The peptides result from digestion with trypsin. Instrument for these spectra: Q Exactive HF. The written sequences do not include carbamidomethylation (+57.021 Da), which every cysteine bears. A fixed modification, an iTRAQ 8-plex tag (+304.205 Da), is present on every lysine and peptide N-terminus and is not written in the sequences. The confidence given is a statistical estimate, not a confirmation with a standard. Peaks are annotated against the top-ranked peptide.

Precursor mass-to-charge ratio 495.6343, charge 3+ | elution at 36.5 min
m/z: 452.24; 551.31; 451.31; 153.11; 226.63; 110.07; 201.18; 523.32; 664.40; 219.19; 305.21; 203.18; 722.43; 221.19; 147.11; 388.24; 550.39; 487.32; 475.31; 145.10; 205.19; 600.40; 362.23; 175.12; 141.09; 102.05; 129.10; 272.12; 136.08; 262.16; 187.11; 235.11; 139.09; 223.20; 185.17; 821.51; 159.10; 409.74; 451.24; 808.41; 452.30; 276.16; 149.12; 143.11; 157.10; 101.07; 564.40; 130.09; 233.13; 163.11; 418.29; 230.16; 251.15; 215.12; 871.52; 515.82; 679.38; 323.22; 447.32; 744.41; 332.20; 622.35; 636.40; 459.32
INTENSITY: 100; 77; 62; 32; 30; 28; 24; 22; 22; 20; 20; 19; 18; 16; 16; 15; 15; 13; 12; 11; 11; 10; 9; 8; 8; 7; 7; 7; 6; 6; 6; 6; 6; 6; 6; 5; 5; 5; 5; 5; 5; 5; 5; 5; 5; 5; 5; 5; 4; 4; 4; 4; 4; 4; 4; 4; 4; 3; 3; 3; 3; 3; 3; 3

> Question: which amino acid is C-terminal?
Lysine, written K.

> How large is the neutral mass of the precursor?
Computed: 1483.881 Da. Method: (m/z − 1.00728) × 3.

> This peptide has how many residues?
8 residues long.

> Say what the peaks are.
{"451.31": "y1 +K", "550.39": "y2 +V", "722.43": "y4 +GD", "821.51": "y5 +V", "452.24": "b1 +M[Oxidation]", "551.31": "b2 +V", "664.40": "b3 +L", "487.32": "b2-CH4SO", "600.40": "b3-CH4SO", "523.32": "a2", "636.40": "a3", "129.10": "int VG-CO", "157.10": "int VG", "272.12": "int VGD", "305.21": "intact tag"}

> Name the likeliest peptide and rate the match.
#1 M[Oxidation]VLVGDVK (prob. 99%)

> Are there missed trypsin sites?
The peptide contains none.

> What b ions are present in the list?
b1, b2 and b3.

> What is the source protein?
Ribose-phosphate pyrophosphokinase 1 (A0A8C2REL1), residues 211 to 218 (other genes whose proteins hold it: 9).

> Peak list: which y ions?
y1, y2, y4 and y5.